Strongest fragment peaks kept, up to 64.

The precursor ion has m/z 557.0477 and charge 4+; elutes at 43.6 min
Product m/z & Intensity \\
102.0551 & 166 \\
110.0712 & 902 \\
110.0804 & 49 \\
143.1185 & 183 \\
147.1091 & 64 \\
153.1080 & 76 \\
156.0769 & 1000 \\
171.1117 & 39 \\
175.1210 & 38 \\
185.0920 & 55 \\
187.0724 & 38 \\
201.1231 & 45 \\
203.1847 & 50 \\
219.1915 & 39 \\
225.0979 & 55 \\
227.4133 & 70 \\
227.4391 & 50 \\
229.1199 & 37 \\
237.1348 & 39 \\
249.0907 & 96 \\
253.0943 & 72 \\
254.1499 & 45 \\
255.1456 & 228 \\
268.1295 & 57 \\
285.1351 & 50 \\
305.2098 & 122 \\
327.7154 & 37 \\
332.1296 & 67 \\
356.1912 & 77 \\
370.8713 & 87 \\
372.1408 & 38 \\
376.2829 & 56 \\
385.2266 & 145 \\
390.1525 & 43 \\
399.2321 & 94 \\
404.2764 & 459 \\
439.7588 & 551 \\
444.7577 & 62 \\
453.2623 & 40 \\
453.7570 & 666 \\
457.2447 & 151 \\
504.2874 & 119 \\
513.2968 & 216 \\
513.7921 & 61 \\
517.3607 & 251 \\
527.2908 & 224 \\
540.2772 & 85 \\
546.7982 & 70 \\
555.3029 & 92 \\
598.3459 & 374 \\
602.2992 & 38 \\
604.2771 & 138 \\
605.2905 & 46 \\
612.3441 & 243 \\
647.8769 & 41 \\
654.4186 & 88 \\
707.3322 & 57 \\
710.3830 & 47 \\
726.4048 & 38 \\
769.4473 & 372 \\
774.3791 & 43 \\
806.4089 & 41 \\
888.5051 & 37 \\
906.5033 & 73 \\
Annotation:
| m/z | ion |
|---|---|
| 156.0769 | y1 |
| 255.1456 | y2 |
| 356.1912 | y3 |
| 457.2447 | y4 |
| 229.1199 | y4²⁺ |
| 604.2771 | y5 |
| 774.3791 | y7 |
| 404.2764 | b1 |
| 517.3607 | b2 |
| 654.4186 | b3 |
| 327.7154 | b3²⁺ |
| 769.4473 | b4 |
| 385.2266 | b4²⁺ |
| 906.5033 | b5 |
| 453.7570 | b5²⁺ |
| 527.2908 | b6²⁺ |
| 370.8713 | b7³⁺ |
| 612.3441 | b8²⁺ |
| 726.4048 | b10²⁺ |
| 237.1348 | y2-H2O |
| 540.2772 | y5-CH4SO |
| 710.3830 | y7-CH4SO |
| 888.5051 | b5-H2O |
| 444.7577 | b5-H2O²⁺ |
| 546.7982 | b7-H2O²⁺ |
| 376.2829 | a1 |
| 143.1185 | internal GI-CO |
| 171.1117 | internal GI |
| 187.0724 | internal EG |
| 201.1231 | internal TV |
| 225.0979 | internal HD-CO |
| 249.0907 | internal M[+15.9949]T |
| 253.0943 | internal HD |
| 285.1351 | internal HF |
| 390.1525 | internal HDH |
| 102.0551 | imm(E) |
| 110.0712 | imm(H) |
| 305.2098 | intact tag |
Peptide matches:
1. [+304.2054]-VIHDHFGIVEGLM[+15.9949]TTVH (99%)
Mods: an iTRAQ 8-plex tag on the N-terminus and oxidation on M13 | Monoisotopic mass: 2224.1617 Da | Mass error: -0.0 ppm | Intensity explained: 73% | Peptide ends: one end was not made by the enzyme

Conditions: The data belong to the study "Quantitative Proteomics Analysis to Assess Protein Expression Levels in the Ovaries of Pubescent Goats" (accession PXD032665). The sample was taken from Capra hircus. Conditions of this sample: strain: Anhui white goat; material: ovary; itraq mix: prepubertal and pubertal ovaries. Digestion of the proteins employed trypsin. Data were collected on Q Exactive HF.